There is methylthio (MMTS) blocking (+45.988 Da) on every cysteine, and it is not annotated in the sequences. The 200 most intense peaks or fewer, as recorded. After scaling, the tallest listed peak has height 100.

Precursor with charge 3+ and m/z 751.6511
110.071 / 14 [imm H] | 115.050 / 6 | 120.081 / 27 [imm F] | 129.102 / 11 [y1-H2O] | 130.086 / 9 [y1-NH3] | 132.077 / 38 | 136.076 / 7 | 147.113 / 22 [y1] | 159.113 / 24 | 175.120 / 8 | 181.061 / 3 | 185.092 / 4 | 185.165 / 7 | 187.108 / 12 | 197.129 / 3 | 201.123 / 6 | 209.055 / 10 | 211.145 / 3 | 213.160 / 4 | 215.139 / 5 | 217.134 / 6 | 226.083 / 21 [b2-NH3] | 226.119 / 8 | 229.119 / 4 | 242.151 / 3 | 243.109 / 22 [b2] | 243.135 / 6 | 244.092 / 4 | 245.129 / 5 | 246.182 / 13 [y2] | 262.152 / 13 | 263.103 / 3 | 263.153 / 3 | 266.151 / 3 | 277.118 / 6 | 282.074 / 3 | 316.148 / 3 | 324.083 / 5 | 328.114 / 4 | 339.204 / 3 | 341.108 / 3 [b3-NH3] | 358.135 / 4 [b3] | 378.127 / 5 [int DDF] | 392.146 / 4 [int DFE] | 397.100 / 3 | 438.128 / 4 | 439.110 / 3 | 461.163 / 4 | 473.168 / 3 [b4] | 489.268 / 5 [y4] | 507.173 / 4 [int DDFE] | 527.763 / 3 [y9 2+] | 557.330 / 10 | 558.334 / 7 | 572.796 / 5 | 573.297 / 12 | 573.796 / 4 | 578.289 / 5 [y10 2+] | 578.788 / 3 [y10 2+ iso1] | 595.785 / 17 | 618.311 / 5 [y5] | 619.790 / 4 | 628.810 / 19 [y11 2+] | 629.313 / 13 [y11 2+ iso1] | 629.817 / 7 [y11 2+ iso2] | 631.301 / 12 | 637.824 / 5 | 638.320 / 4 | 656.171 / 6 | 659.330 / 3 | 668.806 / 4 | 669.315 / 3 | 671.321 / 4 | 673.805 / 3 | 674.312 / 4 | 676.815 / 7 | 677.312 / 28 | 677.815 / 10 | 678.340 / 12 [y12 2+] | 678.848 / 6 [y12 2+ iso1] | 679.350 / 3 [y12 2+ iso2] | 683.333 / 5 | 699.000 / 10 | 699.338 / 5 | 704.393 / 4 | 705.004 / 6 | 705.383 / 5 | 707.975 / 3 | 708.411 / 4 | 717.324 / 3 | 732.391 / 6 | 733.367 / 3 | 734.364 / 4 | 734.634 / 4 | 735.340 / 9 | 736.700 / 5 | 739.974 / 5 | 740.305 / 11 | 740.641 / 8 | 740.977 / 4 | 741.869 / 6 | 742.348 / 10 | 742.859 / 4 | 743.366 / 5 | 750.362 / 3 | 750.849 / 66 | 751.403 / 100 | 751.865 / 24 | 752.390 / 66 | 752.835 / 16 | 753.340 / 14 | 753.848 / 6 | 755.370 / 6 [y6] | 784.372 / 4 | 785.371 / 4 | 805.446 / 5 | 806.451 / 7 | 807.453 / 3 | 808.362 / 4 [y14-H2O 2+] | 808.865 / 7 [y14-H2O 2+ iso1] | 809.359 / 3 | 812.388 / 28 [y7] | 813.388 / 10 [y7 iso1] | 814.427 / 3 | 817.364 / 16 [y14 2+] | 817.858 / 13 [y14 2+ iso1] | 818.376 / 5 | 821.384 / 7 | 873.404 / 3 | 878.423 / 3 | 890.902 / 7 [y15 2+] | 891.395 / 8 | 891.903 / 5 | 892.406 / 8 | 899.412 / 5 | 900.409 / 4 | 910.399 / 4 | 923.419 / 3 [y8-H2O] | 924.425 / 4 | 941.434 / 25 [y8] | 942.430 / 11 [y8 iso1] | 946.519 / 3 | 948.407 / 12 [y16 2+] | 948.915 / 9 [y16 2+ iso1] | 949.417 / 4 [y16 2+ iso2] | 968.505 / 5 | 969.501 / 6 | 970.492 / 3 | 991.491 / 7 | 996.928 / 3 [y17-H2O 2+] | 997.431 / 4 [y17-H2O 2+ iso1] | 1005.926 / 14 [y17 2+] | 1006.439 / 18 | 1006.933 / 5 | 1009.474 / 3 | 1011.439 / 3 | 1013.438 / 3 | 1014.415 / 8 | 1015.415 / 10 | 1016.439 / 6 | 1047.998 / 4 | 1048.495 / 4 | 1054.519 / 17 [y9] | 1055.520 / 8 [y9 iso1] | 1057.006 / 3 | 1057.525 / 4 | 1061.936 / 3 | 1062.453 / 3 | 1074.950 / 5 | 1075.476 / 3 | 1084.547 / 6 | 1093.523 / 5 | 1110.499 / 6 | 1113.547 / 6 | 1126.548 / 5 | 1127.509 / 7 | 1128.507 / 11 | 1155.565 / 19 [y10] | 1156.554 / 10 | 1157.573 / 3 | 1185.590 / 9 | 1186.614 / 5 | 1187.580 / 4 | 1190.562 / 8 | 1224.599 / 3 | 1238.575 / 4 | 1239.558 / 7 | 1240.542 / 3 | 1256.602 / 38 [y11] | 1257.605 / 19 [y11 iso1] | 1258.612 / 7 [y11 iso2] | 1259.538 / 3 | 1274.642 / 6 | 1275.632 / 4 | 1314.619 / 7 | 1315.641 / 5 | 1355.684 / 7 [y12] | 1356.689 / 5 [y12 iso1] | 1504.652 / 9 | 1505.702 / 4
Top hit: NQDDFECVTTLEGHENEVK, probability 99%
Mods: only the fixed ones
Chemical formula: C92H141N25O37S2
Backbone bonds with an ion: 15 of 18
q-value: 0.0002

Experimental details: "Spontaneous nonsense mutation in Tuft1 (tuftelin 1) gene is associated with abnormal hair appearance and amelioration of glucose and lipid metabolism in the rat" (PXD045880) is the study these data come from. Taxonomy: Rattus norvegicus. Sample details: strain: BXH6 recombinant inbred; material: liver; genotype: Tuft1 nonsense mutant. Enzymatic digestion was performed using trypsin. The mass spectrometer used was Orbitrap Exploris 480, with HCD as the fragmentation method.